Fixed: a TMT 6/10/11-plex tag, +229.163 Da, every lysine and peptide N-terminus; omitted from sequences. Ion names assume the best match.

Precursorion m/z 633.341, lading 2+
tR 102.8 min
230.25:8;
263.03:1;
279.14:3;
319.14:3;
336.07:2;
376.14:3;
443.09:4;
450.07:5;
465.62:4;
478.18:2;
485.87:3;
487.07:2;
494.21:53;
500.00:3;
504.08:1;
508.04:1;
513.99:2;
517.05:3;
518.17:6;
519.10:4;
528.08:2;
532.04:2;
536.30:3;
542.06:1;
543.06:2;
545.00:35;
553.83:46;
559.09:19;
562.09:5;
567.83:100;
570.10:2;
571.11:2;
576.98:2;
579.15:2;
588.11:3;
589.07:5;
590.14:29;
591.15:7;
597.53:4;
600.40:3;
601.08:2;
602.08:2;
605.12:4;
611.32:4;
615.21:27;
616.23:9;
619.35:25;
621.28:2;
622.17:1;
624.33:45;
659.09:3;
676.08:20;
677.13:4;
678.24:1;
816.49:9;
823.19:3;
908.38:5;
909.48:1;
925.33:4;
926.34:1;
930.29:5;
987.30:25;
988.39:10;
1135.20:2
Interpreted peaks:
- y2, 279.14
- y4, 450.07
- y6, 676.08
- y7, 823.19
- b2, 443.09
- b3, 590.14
- b6, 930.29
- b7, 987.30
- y6-NH3, 659.09
- prec-H2O++, 624.33
- b3 isotope, 591.15
- y6 isotope, 677.13
- b7 isotope, 988.39
Best hit: VNFPENGFL (very strong)
Modified residues: only the fixed ones | Chemical formula: C57[13C]4H89N12[15N]O16 | Calculated mass: 1264.6655 Da | Share of listed intensity explained: 27% | From protein: DnaJ homolog subfamily A member 1 (DNAJA1, P31689) | Organism: Homo sapiens | Observed mass: 1264.667 Da | Order not shown by the fragments: V1-N2, P4-E5, F8-L9

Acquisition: The sample under study is from Homo sapiens. Experimental condition: strain: WM3918; material: melanoma cells; genotype: CRKL overexpression; extract: anti-V5 immunoprecipitation; multiplexed groups: V5-tagged CRKL bait (6 replicates) and untagged CRKL control (5 replicates). Digestion enzyme: trypsin. Data were collected with CID fragmentation on Orbitrap Fusion Lumos. The fragment scans are low resolution (about ±0.5 m/z).